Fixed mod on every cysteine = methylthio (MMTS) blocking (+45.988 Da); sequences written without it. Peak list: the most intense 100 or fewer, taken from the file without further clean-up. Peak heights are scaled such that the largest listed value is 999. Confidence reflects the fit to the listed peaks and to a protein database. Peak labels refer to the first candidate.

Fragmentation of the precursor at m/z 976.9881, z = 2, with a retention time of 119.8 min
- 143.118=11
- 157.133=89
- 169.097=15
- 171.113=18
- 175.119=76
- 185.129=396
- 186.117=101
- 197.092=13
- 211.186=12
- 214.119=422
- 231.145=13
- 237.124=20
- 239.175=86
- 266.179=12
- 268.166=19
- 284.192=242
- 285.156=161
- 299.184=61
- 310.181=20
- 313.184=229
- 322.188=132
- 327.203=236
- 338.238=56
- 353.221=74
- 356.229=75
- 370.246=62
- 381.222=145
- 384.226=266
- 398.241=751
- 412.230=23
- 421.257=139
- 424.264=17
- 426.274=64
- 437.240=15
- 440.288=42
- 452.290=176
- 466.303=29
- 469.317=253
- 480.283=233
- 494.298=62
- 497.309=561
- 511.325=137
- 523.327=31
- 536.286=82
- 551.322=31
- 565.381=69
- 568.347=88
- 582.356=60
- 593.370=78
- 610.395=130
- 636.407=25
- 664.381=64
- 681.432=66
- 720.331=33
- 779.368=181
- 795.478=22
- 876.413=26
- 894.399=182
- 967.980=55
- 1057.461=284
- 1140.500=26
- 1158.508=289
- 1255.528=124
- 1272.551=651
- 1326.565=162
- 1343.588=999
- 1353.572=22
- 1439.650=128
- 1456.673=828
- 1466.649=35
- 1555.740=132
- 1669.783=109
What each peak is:
y(1)+ +R 175.12
y(2)+ +F 322.19
y(3)+ +V 421.26
y(4)+ +D 536.29
y(6)+ +NE 779.37
y(7)+ +D 894.40
y(8)+ +Y 1057.46
y(9)+ +T 1158.51
y(10)+ +N 1272.55
y(11)+ +A 1343.59
y(12)+ +L 1456.67
y(13)+ +V 1555.74
y(14)+ +N 1669.78
b(2)+ +LA 185.13
b(4)+ +VN 398.24
b(5)+ +V 497.31
b(6)+ +L 610.40
b(7)+ +A 681.43
b(8)+ +N 795.48
y(9)-H2O+ 1140.50
y(10)-NH3+ 1255.53
y(11)-NH3+ 1326.57
y(12)-NH3+ 1439.65
y(12)-NH3++ 720.33
y(15)-NH3++ 876.41
b(5)-NH3+ 480.28
b(6)-NH3+ 593.37
a(2)+ 157.13
a(4)+ 370.25
a(5)+ 469.32
p-H2O++ 967.98
internal AV-CO 143.12
internal AV 171.11
internal VN 214.12
internal AVN 285.16
internal NVL 327.20
internal AVNV 384.23
internal VNVL 426.27
Likeliest peptide: LAVNVLANTYDNEDVFR, 99%
Elemental formula: C86H133N23O29; Share of listed intensity explained: 80%; Cleavages seen: 14 of 16; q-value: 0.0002; Termini: one end was not made by the enzyme; Residues whose order the peaks leave open: L1-A2, N12-E13

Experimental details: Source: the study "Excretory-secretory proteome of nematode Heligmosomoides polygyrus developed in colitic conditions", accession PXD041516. The sample was taken from Heligmosomoides polygyrus bakeri. Recorded for this sample: material: excretory-secretory products; time: L4 stage (6 days post infection). Cleaved with trypsin. Source instrument: LTQ Orbitrap Elite.